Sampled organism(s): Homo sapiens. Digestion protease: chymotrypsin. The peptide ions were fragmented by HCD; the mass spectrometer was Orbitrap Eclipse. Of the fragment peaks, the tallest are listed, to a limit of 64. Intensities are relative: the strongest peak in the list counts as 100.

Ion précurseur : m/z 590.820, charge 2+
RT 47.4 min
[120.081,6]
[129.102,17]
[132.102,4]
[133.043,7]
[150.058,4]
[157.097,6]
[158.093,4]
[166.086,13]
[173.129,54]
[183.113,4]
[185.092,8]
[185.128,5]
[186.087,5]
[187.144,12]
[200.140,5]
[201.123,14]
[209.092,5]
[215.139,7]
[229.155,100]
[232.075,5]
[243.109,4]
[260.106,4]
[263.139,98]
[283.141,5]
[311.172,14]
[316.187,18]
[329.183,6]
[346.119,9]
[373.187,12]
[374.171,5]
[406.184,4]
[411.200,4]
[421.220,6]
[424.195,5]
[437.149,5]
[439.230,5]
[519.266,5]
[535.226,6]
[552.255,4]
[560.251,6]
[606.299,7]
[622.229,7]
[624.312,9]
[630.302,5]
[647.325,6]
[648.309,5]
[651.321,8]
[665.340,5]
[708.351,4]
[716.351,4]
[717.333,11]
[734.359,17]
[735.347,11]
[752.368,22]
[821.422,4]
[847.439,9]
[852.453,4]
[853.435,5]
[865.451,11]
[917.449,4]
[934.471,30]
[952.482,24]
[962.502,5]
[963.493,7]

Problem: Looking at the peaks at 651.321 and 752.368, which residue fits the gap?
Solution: Here the gap is 101.047, a match for threonine (T) with its residue mass of 101.048.

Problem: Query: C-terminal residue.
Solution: Leucine or isoleucine [L/I].

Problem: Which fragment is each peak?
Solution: 132.10 (y1 +L), 229.16 (y2 +P), 316.19 (y3 +S), 852.45 (y8), 201.12 (b2 +SI), 329.18 (b3 +Q), 651.32 (b6 +GQH), 752.37 (b7 +T), 865.45 (b8 +I), 952.48 (b9 +S), 962.50 (y9-H2O), 963.49 (y9-NH3), 183.11 (b2-H2O), 311.17 (b3-H2O), 734.36 (b7-H2O), 735.35 (b7-NH3), 847.44 (b8-H2O), 934.47 (b9-H2O), 173.13 (a2), 157.10 (internal-SP-CO), 158.09 (internal-QG-CO), 185.09 (internal-SP), 186.09 (internal-QG), 187.14 (internal-TI-CO), 215.14 (internal-TI), 424.20 (internal-GQHT), 439.23 (internal-HTIS)

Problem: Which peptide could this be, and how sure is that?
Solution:
1. SIQGQHTISPL, 99%

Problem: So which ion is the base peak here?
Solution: The ion y2 gives the peak at m/z 229.155; it corresponds to the last 2 residues (PL), charge 1+.

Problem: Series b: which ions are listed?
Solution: b2, b3, b6, b7, b8 and b9.

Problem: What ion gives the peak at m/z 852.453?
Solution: The peak at m/z 852.453 is the ion y8, which here means the last 8 residues (GQHTISPL), charge 1+.

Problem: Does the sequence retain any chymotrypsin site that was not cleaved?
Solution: There are none.